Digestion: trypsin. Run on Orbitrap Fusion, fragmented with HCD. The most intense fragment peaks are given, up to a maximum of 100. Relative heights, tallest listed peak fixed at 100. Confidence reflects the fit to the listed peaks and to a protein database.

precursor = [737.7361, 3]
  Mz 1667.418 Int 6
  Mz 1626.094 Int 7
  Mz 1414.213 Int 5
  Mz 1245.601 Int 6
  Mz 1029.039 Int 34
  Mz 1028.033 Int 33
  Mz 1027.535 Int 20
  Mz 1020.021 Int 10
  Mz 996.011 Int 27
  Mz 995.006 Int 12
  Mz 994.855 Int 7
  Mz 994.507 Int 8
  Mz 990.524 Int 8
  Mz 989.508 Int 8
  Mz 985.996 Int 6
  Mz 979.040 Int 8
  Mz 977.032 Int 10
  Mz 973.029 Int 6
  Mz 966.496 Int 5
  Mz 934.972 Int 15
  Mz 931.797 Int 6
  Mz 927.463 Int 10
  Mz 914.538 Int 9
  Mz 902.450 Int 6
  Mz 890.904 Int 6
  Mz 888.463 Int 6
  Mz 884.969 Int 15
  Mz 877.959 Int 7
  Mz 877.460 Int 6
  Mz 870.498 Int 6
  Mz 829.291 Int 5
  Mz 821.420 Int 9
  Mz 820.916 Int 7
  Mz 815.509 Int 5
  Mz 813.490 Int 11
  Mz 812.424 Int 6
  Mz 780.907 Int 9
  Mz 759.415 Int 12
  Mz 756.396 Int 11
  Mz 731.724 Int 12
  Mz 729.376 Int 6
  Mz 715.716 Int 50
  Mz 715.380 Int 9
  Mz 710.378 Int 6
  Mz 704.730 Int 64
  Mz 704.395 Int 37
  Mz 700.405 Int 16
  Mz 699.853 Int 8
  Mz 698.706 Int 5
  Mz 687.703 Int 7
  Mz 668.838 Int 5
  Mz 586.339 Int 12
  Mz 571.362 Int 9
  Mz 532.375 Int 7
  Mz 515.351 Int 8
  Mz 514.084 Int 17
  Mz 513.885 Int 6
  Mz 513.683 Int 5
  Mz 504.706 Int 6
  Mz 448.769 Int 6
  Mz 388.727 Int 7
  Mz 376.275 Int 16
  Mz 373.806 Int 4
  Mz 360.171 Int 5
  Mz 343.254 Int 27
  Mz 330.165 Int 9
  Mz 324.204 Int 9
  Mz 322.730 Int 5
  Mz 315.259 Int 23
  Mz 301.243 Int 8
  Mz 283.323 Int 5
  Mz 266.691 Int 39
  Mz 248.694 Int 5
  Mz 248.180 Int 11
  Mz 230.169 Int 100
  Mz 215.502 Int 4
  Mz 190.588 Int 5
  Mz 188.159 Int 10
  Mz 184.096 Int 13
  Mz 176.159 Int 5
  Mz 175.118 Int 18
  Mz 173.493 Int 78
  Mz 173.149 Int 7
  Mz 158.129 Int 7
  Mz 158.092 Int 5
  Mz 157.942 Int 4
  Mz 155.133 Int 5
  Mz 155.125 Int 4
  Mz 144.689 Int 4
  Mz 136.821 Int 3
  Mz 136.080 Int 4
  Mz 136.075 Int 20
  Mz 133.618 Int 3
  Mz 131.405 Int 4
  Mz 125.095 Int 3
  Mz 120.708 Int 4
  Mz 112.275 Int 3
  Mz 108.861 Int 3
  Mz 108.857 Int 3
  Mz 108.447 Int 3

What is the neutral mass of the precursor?
Take the m/z, subtract 1.00728, multiply what remains by 3, and you get 2210.186 Da.

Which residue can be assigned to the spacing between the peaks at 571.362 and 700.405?
The observed gap, 129.043, agrees with the residue mass of glutamate (E), 129.043.

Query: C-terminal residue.
That is lysine (K).

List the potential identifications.
[+229.1629]-IK[+100.0160]ELTYQTEEDRK[+229.1629], 0.90

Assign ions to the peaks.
{"Imm-Y": 136.08, "tag ion": 230.17, "y2++": 266.69, "a1": 315.26, "y3++": 324.20, "b1": 343.25, "y1": 376.28, "y4++": 388.73, "b5-H2O++": 448.77, "y2-NH3": 515.35, "y2": 532.38, "b2": 571.36, "y9++": 699.85, "b3": 700.41, "parent-H2O+++": 731.72, "y10++": 756.40, "y4-NH3": 759.42, "b4": 813.49, "y11++": 820.92, "y11++ isotope": 821.42, "y5-NH3": 888.46, "b5": 914.54, "y12++": 934.97, "y6-NH3": 989.51}

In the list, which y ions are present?
y1, y2, y3, y4, y9, y10, y11 and y12.